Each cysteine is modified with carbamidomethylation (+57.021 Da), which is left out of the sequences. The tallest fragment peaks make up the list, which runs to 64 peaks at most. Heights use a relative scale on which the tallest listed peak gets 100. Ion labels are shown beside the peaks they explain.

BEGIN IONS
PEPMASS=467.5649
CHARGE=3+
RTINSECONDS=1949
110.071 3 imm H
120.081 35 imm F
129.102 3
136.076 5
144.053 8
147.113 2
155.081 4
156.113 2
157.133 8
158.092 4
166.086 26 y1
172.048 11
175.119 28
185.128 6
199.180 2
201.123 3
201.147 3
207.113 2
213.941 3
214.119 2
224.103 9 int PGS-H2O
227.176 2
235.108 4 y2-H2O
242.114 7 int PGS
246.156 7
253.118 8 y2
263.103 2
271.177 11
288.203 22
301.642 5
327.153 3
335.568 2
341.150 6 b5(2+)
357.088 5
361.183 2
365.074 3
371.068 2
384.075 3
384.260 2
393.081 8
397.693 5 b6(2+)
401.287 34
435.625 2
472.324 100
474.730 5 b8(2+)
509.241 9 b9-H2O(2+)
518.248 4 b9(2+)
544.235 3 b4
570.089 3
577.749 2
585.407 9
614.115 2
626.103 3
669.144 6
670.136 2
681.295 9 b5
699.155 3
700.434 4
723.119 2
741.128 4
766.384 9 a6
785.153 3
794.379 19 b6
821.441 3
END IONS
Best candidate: EREEHLPGSLSF
Chance of being right: 99%
Competing matches: none in contention
Modifications: none | Calculated monoisotopic mass: 1399.6732 Da | Matched intensity: 31% | Bond coverage: 7 of 11 | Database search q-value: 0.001 | Precursor neutral mass: 1399.673 Da | Peptide ends: one end was not made by the enzyme

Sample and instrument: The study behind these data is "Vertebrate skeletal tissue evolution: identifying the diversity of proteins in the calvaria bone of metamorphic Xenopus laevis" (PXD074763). The biological source of the sample is Xenopus laevis. The protein sample was treated with trypsin for digestion. MS2 spectra: HCD, acquired on Q Exactive HF-X.